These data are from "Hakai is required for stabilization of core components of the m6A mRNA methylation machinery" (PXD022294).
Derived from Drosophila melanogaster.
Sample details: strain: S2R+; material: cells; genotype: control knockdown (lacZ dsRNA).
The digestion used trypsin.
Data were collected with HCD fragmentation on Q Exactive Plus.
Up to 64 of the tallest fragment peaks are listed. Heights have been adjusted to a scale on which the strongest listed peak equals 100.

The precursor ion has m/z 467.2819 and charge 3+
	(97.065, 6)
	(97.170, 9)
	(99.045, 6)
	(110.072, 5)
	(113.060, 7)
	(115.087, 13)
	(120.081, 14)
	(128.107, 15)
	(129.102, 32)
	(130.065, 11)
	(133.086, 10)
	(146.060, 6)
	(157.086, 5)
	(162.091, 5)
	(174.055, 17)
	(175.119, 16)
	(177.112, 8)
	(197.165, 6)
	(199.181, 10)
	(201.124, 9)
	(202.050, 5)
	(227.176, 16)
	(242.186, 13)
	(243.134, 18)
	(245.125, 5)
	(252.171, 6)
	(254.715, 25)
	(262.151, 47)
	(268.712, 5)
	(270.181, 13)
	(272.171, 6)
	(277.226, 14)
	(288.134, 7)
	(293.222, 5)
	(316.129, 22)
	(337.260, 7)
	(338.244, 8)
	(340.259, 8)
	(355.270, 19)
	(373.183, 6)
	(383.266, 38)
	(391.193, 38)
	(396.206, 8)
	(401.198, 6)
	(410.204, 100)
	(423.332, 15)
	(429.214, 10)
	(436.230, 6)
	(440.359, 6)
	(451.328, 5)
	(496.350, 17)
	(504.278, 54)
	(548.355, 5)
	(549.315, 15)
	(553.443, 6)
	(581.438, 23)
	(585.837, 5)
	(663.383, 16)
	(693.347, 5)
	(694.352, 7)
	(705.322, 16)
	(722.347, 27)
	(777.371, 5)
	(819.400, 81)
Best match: LKLLLPW[+31.9898]LESR
Match probability: 0.90
Molecular formula: C66H110N16O17; Calculated monoisotopic mass: 1398.8235 Da; Intensity explained: 58%; Bonds covered: 8 of 10; Protein match: Clathrin heavy chain (Chc, P29742); Species: Drosophila melanogaster; Order taken from the database: L1-K2
Assignments: 175.119 [y1], 199.181 [internal LL-CO], 227.176 [internal LL], 242.186 [b2], 243.134 [internal LE], 245.125 [y2-NH3], 262.151 [y2], 288.134 [internal PW[+31.9898]-CO], 316.129 [internal PW[+31.9898]], 337.260 [b3-H2O], 338.244 [b3-NH3], 340.259 [internal LLL], 355.270 [b3], 373.183 [y3-H2O], 391.193 [y3], 401.198 [y6-H2O 2+], 410.204 [y6 2+], 429.214 [internal LPW[+31.9898]], 451.328 [b4-NH3], 504.278 [y4], 553.443 [a5], 581.438 [b5], 705.322 [y5-NH3], 722.347 [y5], 819.400 [y6]